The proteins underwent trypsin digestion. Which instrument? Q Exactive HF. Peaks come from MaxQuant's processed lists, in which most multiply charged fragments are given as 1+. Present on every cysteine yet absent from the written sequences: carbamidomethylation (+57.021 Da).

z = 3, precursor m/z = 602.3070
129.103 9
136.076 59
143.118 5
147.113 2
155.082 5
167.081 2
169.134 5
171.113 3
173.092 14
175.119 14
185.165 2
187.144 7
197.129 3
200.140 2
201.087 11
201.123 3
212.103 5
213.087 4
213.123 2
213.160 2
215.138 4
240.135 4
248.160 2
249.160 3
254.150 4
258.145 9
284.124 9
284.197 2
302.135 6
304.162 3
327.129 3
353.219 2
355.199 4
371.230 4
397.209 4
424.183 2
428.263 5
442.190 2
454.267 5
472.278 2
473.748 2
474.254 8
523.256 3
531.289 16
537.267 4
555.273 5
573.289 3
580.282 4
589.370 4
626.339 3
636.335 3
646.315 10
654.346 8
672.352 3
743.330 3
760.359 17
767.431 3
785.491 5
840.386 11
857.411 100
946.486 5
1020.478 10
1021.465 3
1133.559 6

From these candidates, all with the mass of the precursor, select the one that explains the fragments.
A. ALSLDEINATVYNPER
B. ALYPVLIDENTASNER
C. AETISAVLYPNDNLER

C
Matched ions (b and y): 2 for A, 2 for B and 12 for C.

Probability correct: 99%
Matched peaks: immonium Y at 136.076, AV-CO internal at 143.118, AV internal at 171.113, a2 at 173.092, y1 at 175.119, VL-CO internal at 185.165, TI-CO internal at 187.144, TI-H2O internal at 197.129, b2 at 201.087, IS internal at 201.123, PN internal at 212.103, VL internal at 213.160, TI internal at 215.138, SAV-H2O internal at 240.135, SAV internal at 258.145, b3-H2O at 284.124, AVL internal at 284.197, b3 at 302.135, y2 at 304.162, PND internal at 327.129, ISAV internal at 371.230, b4-H2O at 397.209, y4 at 531.289, b6-H2O at 555.273, b6 at 573.289, y5 at 646.315, b7-H2O at 654.346, b7 at 672.352, y6-NH3 at 743.330, y6 at 760.359, b8-H2O at 767.431, y7-NH3 at 840.386, y7 at 857.411, y8 at 1020.478, y9 at 1133.559